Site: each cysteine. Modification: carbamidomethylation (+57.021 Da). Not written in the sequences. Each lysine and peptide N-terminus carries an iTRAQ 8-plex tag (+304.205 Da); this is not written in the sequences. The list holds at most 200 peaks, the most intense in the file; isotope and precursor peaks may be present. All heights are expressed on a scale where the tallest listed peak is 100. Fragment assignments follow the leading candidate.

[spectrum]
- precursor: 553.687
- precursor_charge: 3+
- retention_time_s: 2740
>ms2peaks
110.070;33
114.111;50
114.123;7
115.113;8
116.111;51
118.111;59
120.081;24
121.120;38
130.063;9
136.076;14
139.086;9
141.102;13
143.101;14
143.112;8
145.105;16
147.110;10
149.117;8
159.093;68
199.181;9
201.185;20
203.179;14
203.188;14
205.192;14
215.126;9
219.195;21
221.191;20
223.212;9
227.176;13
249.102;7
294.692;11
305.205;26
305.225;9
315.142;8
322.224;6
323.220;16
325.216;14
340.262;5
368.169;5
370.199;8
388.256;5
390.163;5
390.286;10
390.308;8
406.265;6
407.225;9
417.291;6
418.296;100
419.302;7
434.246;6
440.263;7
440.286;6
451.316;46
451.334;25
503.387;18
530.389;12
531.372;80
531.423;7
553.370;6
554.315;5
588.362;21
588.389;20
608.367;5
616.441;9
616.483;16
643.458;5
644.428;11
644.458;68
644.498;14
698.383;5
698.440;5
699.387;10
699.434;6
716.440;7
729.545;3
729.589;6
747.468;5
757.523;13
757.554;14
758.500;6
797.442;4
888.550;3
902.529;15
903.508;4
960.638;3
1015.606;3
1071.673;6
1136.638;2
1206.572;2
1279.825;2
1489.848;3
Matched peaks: 451.32: y1 +K, 294.69: y2²⁺ +H, 716.44: y3 +Q, 902.53: y4 +W, 1015.61: y5 +I, 418.30: b1 +L, 531.37: b2 +L, 644.46: b3 +L, 757.55: b4 +I, 1071.67: b6 +WQ, 390.31: a1, 503.39: a2, 199.18: int LL-CO, 227.18: int LL, 315.14: int WQ, 110.07: imm. H, 159.09: imm. W, 114.11: reporter, 114.12: reporter, 115.11: reporter, 116.11: reporter, 118.11: reporter, 121.12: reporter, 419.30: b1 isotope
Peptide call: LLLIWQHK - 99%
Monoisotopic mass: 1658.0493 Da
Share of listed intensity explained: 53%
Protein's organism: Felis catus
Precursor neutral mass: 1658.039 Da

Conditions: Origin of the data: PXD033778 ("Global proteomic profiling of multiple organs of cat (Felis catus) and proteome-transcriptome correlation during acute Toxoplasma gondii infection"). The origin of the sample is Felis catus. Conditions of this sample: time: 7 days post-infection. Enzymatic digestion was performed using trypsin. The experiment used TripleTOF 5600 as its mass spectrometer.